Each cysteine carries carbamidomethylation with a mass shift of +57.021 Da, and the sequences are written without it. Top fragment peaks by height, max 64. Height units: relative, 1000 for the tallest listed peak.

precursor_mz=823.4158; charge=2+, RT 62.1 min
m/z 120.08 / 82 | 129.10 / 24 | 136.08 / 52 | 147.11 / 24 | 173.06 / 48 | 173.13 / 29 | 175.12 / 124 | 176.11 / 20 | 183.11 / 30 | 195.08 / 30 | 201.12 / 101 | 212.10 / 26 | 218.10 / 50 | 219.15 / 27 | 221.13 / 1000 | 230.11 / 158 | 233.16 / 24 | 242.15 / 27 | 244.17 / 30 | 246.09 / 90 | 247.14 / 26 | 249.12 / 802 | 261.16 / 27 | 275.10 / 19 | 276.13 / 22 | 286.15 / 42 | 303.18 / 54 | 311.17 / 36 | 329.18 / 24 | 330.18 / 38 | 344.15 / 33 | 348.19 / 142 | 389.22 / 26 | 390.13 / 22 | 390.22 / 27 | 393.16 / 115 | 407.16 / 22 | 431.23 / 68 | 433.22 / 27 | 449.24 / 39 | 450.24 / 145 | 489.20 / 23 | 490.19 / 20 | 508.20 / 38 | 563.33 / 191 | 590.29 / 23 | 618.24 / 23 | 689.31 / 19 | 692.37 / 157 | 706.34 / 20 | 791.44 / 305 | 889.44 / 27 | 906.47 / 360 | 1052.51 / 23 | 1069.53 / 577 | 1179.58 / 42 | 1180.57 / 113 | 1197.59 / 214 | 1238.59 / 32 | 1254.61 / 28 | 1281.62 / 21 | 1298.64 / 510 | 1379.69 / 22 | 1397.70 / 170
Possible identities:
1) TFVTQYDVELFQR [confident, 99%]
Chemical formula: C76H112N18O23; Monoisotopic mass: 1644.8148 Da; Protein's organism: Homo sapiens; Order taken from the database: T1-F2
Marked peaks:
m/z 120.08 / 82 = immonium F | 129.10 / 24 = ? | 136.08 / 52 = immonium Y | 147.11 / 24 = ? | 173.06 / 48 = ? | 173.13 / 29 = int. VT-CO | 175.12 / 124 = y1 | 176.11 / 20 = ? | 183.11 / 30 = int. VT-H2O | 195.08 / 30 = ? | 201.12 / 101 = int. VT | 212.10 / 26 = int. TQ-H2O | 218.10 / 50 = ? | 219.15 / 27 = int. FV-CO | 221.13 / 1000 = a2 | 230.11 / 158 = int. TQ | 233.16 / 24 = int. LF-CO | 242.15 / 27 = ? | 244.17 / 30 = ? | 246.09 / 90 = ? | 247.14 / 26 = int. FV | 249.12 / 802 = b2 | 261.16 / 27 = int. LF | 275.10 / 19 = ? | 276.13 / 22 = int. FQ | 286.15 / 42 = y2-NH3 | 303.18 / 54 = y2 | 311.17 / 36 = int. VTQ-H2O | 329.18 / 24 = int. VTQ | 330.18 / 38 = b3-H2O | 344.15 / 33 = int. DVE | 348.19 / 142 = b3 | 389.22 / 26 = int. LFQ | 390.13 / 22 = ? | 390.22 / 27 = ? | 393.16 / 115 = ? | 407.16 / 22 = int. QYD | 431.23 / 68 = b4-H2O | 433.22 / 27 = y3-NH3 | 449.24 / 39 = b4 | 450.24 / 145 = y3 | 489.20 / 23 = ? | 490.19 / 20 = ? | 508.20 / 38 = int. TQYD | 563.33 / 191 = y4 | 590.29 / 23 = y9-H2O^2 | 618.24 / 23 = ? | 689.31 / 19 = ? | 692.37 / 157 = y5 | 706.34 / 20 = ? | 791.44 / 305 = y6 | 889.44 / 27 = y7-NH3 | 906.47 / 360 = y7 | 1052.51 / 23 = y8-NH3 | 1069.53 / 577 = y8 | 1179.58 / 42 = ? | 1180.57 / 113 = y9-NH3 | 1197.59 / 214 = y9 | 1238.59 / 32 = ? | 1254.61 / 28 = ? | 1281.62 / 21 = y10-NH3 | 1298.64 / 510 = y10 | 1379.69 / 22 = y11-H2O | 1397.70 / 170 = y11

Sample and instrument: The specimen is from Homo sapiens. Experimental condition: clinical group: histologically normal; time: adult; material: CD4+ T cells; extract: basic reversed-phase peptide fractionation; method: basic reversed-phase fractionation, LTQ Orbitrap Elite; fraction: 22. MS/MS fragmentation: HCD.